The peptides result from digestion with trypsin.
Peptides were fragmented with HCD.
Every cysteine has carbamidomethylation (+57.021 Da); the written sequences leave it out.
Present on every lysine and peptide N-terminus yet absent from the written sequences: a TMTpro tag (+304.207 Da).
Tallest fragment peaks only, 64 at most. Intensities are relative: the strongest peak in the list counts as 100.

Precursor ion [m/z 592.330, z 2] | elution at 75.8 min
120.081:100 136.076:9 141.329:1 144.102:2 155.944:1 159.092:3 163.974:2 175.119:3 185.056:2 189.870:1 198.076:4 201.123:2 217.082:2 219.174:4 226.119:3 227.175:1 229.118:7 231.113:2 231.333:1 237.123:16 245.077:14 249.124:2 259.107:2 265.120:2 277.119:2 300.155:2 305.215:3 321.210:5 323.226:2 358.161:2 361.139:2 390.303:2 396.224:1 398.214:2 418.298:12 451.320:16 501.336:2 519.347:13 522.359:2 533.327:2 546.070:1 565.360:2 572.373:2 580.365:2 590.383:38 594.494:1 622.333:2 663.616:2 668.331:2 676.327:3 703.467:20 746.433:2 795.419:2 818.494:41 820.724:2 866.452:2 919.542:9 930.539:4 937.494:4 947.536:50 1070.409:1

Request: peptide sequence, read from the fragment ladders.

The neutral mass is 1182.645 Da for the 2+ precursor at m/z 592.330.

b series (read from the N-terminus; start 1.007, a proton):
b1 418.298: +417.291 = L/I with the terminal +304.21
b2 519.347: +101.049 = T
b3 590.383: +71.036 = A
b4 703.467: +113.084 = L/I
b5 818.494: +115.027 = D
b6 947.536: +129.042 = E
MH+ less water exceeds the last b ion by 218.11, corresponding to a gap, perhaps A + F

These singly charged ions give only part of the sequence: LTALDE(218.11 Da). Any L could be I.

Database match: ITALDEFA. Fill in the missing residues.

218.11: FA, 218.106 by calculation
The whole peptide comes to 1182.646 Da, against 1182.645 measured.

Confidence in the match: firm
Fragment assignments: 120.081 (immonium F), 201.123 (internal LD-CO), 217.082 (internal DE-CO), 229.118 (internal LD), 237.123 (y2), 245.077 (internal DE), 249.124 (internal EF-CO), 259.107 (internal EF-H2O), 277.119 (internal EF), 300.155 (internal ALD), 305.215 (cleaved tag), 358.161 (internal LDE), 390.303 (a1), 418.298 (b1), 501.336 (b2-H2O), 519.347 (b2), 572.373 (b3-H2O), 590.383 (b3), 703.467 (b4), 818.494 (b5), 919.542 (a6), 947.536 (b6)